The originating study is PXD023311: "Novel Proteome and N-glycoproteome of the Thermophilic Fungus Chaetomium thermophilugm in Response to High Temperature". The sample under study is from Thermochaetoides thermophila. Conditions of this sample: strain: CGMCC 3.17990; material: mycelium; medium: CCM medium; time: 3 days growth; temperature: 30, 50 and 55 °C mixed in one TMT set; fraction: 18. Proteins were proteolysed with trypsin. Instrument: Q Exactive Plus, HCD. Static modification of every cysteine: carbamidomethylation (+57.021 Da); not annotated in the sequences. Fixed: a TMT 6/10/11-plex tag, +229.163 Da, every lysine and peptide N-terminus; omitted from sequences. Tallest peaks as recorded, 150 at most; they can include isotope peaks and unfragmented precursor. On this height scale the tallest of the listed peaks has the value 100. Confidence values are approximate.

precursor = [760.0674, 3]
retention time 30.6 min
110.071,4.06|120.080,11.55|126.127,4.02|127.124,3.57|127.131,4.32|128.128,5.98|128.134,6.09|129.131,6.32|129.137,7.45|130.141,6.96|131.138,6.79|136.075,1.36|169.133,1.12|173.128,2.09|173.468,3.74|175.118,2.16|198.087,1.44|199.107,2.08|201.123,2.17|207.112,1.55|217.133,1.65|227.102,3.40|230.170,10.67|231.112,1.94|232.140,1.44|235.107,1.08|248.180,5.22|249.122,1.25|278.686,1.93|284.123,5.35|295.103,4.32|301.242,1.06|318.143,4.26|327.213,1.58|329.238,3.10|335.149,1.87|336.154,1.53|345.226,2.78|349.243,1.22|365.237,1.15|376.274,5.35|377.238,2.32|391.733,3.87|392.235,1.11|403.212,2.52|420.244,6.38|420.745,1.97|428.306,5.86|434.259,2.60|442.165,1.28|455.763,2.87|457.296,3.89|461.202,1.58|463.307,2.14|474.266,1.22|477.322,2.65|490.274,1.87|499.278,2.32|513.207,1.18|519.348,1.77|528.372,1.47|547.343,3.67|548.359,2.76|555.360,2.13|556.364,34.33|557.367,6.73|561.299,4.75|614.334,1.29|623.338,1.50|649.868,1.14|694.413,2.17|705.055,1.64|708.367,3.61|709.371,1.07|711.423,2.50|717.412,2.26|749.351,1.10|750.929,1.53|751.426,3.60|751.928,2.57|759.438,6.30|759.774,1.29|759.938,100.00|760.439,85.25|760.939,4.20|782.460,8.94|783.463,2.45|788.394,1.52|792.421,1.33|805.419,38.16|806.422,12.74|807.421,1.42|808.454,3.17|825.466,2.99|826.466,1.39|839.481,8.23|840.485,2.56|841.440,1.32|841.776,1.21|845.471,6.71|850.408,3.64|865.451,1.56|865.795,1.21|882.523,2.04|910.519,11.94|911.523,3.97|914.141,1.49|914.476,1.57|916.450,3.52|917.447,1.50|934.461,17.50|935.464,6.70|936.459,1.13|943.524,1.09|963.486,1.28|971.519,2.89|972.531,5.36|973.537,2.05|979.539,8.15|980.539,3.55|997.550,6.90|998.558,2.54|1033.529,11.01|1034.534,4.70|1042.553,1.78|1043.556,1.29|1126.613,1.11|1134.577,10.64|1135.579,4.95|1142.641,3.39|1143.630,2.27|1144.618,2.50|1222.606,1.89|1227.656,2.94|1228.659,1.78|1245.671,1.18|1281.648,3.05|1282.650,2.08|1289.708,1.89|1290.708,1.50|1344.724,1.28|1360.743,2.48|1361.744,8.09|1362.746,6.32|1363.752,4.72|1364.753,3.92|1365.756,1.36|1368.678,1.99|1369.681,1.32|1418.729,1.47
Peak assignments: 805.419 = y7; 556.364 = b3; 934.461 = y8; 806.422 = y7 iso1; 910.519 = b7; 120.080 = Imm-F; 1033.529 = y9; 230.170 = cleaved tag; 1134.577 = y10; 782.460 = b5; 839.481 = b6; 979.539 = b8-H2O; 129.137 = reporter; 130.141 = reporter; 997.550 = b8; 131.138 = reporter; 557.367 = b3 iso1; 935.464 = y8 iso1; 129.131 = reporter; 128.134 = reporter; 128.128 = reporter; 428.306 = b2; 284.123 = internal PEG; 1135.579 = y10 iso1; 561.299 = y5; 1034.534 = y9 iso1; 127.131 = reporter; 318.143 = internal SFT-H2O; 126.127 = reporter; 911.523 = b7 iso1; 708.367 = y6; 127.124 = reporter; 980.539 = b8-H2O iso1; 916.450 = y8-H2O; 227.102 = internal PE; 329.238 = b1; 1281.648 = y11; 1227.656 = b10-H2O; 345.226 = y3; 840.485 = b6 iso1; 998.558 = b8 iso1; 403.212 = y7++; 1144.618 = b9; 783.463 = b5 iso1; 201.123 = internal TV; 175.118 = y1; 173.128 = internal TV-CO; 199.107 = internal PE-CO; 1282.650 = y11 iso1; 882.523 = a7; 1368.678 = y12; 231.112 = internal FT-H2O; 1228.659 = b10-H2O iso1; 327.213 = y3-H2O; 461.202 = internal EPFS; 207.112 = internal SF-CO; 336.154 = internal SFT; 788.394 = y7-NH3; 917.447 = y8-H2O iso1; 528.372 = a3; 232.140 = y2; 807.421 = y7 iso2; 1369.681 = y12 iso1; 1344.724 = b11; 249.122 = internal FT; 474.266 = y4; 1245.671 = b10; 936.459 = y8 iso2; 1126.613 = b9-H2O; 235.107 = internal SF; 709.371 = y6 iso1; 301.242 = a1
Assignment: VVQPEGASFTVEPFSELGR
How sure: 0.99
PTMs: only the fixed ones
Monoisotopic mass: 2277.1844 Da
Mass error: -1.8 ppm
Intensity explained: 49%
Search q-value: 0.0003
Protein: Amine oxidase (CTHT_0016800, G0S2D0)
Position in protein: 265-283
Protein's organism: Chaetomium thermophilum
Observed mass: 2277.180 Da
Order taken from the database: P4-E5